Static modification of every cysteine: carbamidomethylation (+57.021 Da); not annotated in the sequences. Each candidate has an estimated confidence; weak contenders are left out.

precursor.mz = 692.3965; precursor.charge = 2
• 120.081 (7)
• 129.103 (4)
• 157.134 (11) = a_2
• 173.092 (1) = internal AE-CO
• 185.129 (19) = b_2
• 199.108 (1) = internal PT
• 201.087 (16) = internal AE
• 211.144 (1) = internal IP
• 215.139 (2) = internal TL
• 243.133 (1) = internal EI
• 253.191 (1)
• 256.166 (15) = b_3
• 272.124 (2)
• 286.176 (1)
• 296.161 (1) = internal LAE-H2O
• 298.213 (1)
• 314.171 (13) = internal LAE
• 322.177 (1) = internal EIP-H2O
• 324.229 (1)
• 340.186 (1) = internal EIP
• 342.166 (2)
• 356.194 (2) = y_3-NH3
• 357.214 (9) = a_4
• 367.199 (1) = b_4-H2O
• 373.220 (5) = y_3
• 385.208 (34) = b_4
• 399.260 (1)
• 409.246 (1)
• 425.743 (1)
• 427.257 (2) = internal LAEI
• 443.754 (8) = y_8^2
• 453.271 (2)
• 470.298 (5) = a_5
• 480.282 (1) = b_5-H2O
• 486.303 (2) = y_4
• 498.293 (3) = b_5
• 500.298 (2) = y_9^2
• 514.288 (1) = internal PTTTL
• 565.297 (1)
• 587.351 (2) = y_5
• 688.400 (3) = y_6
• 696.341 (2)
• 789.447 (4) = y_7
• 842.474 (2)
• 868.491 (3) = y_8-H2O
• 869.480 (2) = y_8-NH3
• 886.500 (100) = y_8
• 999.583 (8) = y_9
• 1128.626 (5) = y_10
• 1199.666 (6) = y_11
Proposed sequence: ALAEIPTTTLPTR
Confidence: firm
Precursor mass error: +1.1 ppm
Explained intensity: 90%
Cleavages seen: 9 of 12
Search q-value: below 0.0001
Source protein: ABC transporter substrate-binding protein (GPY51_01920, A0A6L9JFC8)
Measured neutral mass: 1382.778 Da
Residues whose order the peaks leave open: A1-L2, P11-R13

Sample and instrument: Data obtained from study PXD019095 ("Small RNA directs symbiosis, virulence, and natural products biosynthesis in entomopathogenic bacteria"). The analysed material came from Photorhabdus laumondii. The peptides result from digestion with trypsin. MS used: Q Exactive.